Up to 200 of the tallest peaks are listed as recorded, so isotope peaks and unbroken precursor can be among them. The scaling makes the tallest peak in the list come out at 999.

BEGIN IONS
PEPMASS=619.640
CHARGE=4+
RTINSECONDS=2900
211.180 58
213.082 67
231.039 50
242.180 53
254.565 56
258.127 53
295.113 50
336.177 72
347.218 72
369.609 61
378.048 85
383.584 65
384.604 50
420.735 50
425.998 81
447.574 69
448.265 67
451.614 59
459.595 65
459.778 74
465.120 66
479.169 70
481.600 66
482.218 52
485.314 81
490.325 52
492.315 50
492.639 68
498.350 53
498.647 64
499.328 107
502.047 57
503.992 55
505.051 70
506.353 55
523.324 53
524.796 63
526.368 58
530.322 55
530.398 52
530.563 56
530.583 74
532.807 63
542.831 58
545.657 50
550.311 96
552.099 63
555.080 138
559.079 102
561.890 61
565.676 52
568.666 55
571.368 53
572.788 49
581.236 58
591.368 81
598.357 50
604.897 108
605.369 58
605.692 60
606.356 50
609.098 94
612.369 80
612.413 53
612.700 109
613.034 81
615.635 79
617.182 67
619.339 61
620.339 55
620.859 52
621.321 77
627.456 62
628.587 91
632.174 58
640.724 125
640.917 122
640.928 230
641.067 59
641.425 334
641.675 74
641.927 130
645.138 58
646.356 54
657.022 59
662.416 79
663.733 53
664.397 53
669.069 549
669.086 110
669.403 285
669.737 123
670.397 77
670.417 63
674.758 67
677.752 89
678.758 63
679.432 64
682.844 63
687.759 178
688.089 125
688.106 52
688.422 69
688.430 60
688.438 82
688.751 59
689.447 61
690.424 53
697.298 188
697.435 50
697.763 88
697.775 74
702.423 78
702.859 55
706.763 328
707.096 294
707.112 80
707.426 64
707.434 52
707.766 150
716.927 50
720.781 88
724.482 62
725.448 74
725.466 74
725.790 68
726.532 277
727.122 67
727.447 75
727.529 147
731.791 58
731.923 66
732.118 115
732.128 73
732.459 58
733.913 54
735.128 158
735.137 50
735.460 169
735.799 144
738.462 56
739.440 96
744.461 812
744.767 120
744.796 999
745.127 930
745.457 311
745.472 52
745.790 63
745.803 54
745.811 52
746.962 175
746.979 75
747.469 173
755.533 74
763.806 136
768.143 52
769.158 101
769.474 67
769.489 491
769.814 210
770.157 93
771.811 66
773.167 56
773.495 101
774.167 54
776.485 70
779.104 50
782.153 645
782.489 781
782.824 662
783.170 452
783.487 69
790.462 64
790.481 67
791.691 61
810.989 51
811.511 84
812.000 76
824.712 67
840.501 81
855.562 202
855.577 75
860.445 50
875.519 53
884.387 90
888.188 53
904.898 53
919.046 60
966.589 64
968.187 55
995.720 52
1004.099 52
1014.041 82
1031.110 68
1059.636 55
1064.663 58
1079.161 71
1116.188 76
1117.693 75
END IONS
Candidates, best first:
* GLLSILRKLKSAPDQEVRILLL | near certain, 99%
PTMs: none | Molecular formula: C113H203N31O30 | Calculated monoisotopic mass: 2474.5312 Da | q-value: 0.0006 | Observed mass: 2474.531 Da | Order not shown by the fragments: G1-L2, L3-K10, S11-A12, P13-D14
Interpreted peaks:
627.456	y5
726.532	y6
855.562	y7
492.315	y8^2+
598.357	y10^2+
769.158	y20^3+
561.890	b10^2+
640.928	b12^2+
746.962	b14^2+
810.989	b15^2+
875.519	b16^2+
669.069	b18^3+
1059.636	b19^2+
706.763	b19^3+
1116.188	b20^2+
744.461	b20^3+
782.153	b21^3+
966.589	y8-17
738.462	b14-17^2+
641.425	b12^2+ 13C
641.927	b12^2+ 13C2
669.403	b18^3+ 13C
669.737	b18^3+ 13C2
707.096	b19^3+ 13C
707.426	b19^3+ 13C2
707.434	b19^3+ 13C2
707.766	b19^3+ 13C3
727.529	y6 13C
744.796	b20^3+ 13C
745.127	b20^3+ 13C2
745.457	b20^3+ 13C3
747.469	b14^2+ 13C
782.489	b21^3+ 13C
782.824	b21^3+ 13C2

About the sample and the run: This sample is of Mus musculus origin. Recorded for this sample: material: kidney; extract: endogenous peptide extract. Sample preparation did not include digestion with a protease. Acquisition was done on timsTOF HT.